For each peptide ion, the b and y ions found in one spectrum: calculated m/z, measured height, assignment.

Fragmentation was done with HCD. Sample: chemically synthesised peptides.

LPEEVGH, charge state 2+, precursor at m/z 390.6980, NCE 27
156.077 <70> "y1"
211.144 <30> "b2"
213.098 <70> "y2"
312.167 <40> "y3"
334.156 <999> "y6^2"
441.209 <60> "y4"
570.252 <180> "y5"
667.305 <230> "y6"

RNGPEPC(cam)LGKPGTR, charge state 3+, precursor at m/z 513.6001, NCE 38
175.119 <140> "y1"
213.116 <40> "b4^2"
215.624 <50> "y4^2"
271.151 <40> "b2"
276.167 <20> "y2"
277.638 <30> "b5^2"
279.672 <20> "y5^2"
308.182 <10> "y6^2"
326.164 <30> "b6^2"
328.173 <250> "b3"
333.188 <70> "y3"
364.724 <20> "y7^2"
406.179 <20> "b7^2"
425.226 <40> "b4"
430.241 <999> "y4"
444.740 <40> "y8^2"
493.266 <90> "y9^2"
554.268 <999> "b5"
555.280 <220> "b10^2"
558.336 <100> "y5"
615.357 <629> "y6"
651.321 <50> "b6"
728.441 <260> "y7"
811.352 <220> "b7"
888.472 <120> "y8"
924.436 <40> "b8"
981.457 <90> "b9"
985.525 <80> "y9"
1109.552 <10> "b10"

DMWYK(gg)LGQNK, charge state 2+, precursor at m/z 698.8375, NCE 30
147.113 <140> "y1"
247.075 <160> "b2"
261.156 <300> "y2"
389.214 <70> "y3"
401.233 <30> "y6^2"
433.154 <410> "b3"
446.236 <629> "y4"
482.764 <130> "y7^2"
559.320 <679> "y5"
575.804 <380> "y8^2"
596.217 <90> "b4"
641.324 <50> "y9^2"
801.458 <719> "y6"
838.355 <90> "b5"
951.439 <60> "b6"
964.521 <999> "y7"
1136.519 <20> "b8"
1150.600 <310> "y8"

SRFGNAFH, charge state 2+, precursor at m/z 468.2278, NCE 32
156.077 <999> "y1"
244.140 <30> "b2"
303.145 <80> "y2"
374.182 <10> "y3"
448.230 <20> "b4"
545.247 <40> "y5"
562.273 <130> "b5"
633.310 <340> "b6"
692.315 <30> "y6"
780.379 <370> "b7"

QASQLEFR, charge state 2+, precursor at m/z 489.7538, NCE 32
175.119 <270> "y1"
200.103 <160> "b2"
287.135 <160> "b3"
322.187 <999> "y2"
346.690 <10> "y5^2"
390.206 <20> "y6^2"
451.230 <709> "y3"
564.314 <799> "y4"
692.373 <220> "y5"
779.405 <929> "y6"
850.442 <200> "y7"